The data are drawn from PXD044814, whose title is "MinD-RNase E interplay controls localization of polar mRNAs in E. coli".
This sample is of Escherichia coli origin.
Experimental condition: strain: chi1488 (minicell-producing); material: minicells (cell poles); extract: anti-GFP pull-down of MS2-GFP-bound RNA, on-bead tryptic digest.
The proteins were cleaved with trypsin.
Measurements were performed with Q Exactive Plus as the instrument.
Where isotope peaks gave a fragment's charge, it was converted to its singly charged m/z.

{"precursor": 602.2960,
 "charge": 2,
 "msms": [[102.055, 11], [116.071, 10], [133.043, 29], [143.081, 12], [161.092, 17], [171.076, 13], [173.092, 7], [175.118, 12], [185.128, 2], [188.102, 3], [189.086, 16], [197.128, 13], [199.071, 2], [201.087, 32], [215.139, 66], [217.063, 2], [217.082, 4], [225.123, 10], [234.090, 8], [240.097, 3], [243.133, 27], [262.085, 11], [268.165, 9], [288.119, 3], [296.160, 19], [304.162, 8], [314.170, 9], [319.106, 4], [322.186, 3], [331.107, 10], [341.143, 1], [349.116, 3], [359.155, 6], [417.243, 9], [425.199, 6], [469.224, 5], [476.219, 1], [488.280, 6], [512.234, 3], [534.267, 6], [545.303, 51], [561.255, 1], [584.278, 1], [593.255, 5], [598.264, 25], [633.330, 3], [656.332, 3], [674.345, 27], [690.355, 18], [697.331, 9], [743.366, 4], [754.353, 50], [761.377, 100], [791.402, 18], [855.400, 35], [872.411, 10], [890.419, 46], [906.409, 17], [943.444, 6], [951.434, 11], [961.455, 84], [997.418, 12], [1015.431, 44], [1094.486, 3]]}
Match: ELAESEGAIER, probability 99%
Mods: none | Elemental formula: C49H82N14O21 | Share of listed intensity explained: 58% | Source protein: Transaldolase B (talB, P0A871) | Organism: Escherichia coli | Precursor neutral mass: 1202.577 Da | Order not shown by the fragments: E1-L2
Ion assignments: 175.118 = y1+, 304.162 = y2+, 417.243 = y3+, 488.280 = y4+, 545.303 = y5+, 674.345 = y6+, 761.377 = y7+, 890.419 = y8+, 961.455 = y9+, 243.133 = b2+, 314.170 = b3+, 656.332 = y6-H2O+, 743.366 = y7-H2O+, 872.411 = y8-H2O+, 943.444 = y9-H2O+, 225.123 = b2-H2O+, 296.160 = b3-H2O+, 425.199 = b4-H2O+, 512.234 = b5-H2O+, 102.055 = a1+, 215.139 = a2+, 173.092 = AE-CO internal, 185.128 = LA internal, 189.086 = ES-CO internal, 199.071 = ES-H2O internal, 201.087 = AE internal, 217.082 = ES internal, 288.119 = AES internal